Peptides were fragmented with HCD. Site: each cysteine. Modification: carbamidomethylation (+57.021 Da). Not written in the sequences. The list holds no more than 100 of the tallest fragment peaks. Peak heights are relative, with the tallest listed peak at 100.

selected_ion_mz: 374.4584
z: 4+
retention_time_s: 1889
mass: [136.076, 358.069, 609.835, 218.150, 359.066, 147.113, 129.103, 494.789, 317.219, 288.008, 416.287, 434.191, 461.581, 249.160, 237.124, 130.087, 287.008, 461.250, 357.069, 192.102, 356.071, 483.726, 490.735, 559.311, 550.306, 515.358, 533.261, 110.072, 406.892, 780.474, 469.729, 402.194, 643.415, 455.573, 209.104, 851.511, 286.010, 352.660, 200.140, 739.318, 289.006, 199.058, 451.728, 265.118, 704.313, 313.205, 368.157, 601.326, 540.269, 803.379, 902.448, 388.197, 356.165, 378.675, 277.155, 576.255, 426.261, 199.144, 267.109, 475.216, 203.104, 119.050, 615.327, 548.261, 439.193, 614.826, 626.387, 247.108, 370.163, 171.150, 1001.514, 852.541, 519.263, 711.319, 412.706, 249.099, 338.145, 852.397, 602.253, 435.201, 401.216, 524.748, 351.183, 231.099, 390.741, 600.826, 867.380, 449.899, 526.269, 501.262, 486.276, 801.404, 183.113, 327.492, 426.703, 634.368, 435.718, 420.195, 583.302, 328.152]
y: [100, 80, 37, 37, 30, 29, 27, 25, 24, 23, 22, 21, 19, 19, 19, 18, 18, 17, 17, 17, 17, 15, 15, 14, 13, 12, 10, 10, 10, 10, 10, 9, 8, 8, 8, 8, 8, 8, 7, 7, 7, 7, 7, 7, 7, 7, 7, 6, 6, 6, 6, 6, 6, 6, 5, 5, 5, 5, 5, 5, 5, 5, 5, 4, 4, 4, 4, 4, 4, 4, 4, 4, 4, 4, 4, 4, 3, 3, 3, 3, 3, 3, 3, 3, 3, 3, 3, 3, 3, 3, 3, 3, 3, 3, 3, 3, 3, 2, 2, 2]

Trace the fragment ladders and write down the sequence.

The precursor ion (m/z 374.4584, charge 4+) has a neutral mass of 1493.804 Da.

From a start of water plus a proton (19.018), the y ions read from the C-terminal end:
y1 147.113: +128.095 = K
y2 218.150: +71.037 = A
y3 317.219: +99.069 = V
y4 416.287: +99.068 = V
y5 515.358: +99.071 = V
y6 643.415: +128.057 = Q
y7 780.474: +137.059 = H
y8 851.511: +71.037 = A
Difference between MH+ and the last y ion: 643.30 = a gap that this step does not resolve

b fragments, read from the N-terminus, starting with one proton (1.007):
b2 277.155: +276.148 = a mass that would fit L/I + Y
b? 852.397: +575.242 = a gap that this step does not resolve

Across the two ladders, b 277.155 to the complement of y 851.511: 367.15 = a gap that this step does not resolve

Putting the steps together: [276.148 Da][367.15 Da]AHQVVVAK. This is not a full sequence.

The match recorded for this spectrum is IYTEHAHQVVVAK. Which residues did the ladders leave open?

276.148 Da is IY, whose residues add up to 276.147.
367.15 Da is TEH, whose residues add up to 367.149.
Peptide mass: 1493.799 Da (calculated).

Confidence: 0.99
Marked peaks: immonium H at 110.072; y1-H2O+ at 129.103; y1-NH3+ at 130.087; immonium Y at 136.076; y1+ at 147.113; int(VV-CO) at 171.150; int(VV) at 199.144; y2-H2O+ at 200.140; int(TE-CO) at 203.104; int(HA) at 209.104; y2+ at 218.150; int(TE) at 231.099; int(YT-CO) at 237.124; int(YT-H2O) at 247.108; int(EH-H2O) at 249.099; a2+ at 249.160; int(YT) at 265.118; int(EH) at 267.109; b2+ at 277.155; y3+ at 317.219; b8+++ at 327.492; int(EHA) at 338.145; int(TEH) at 368.157; y7++ at 390.741; y11+++ at 406.892; y4+ at 416.287; y8++ at 426.261; b7++ at 426.703; int(TEHA) at 439.193; y12+++ at 461.250; y12+++ isotope at 461.581; y9-NH3++ at 486.276; b8++ at 490.735; y9++ at 494.789; y5+ at 515.358; b9++ at 540.269; y10-H2O++ at 550.306; y10++ at 559.311; y11-H2O++ at 600.826; y11-NH3++ at 601.326; y11++ at 609.835; y6-NH3+ at 626.387; y6+ at 643.415; y7+ at 780.474; y8+ at 851.511; b7+ at 852.397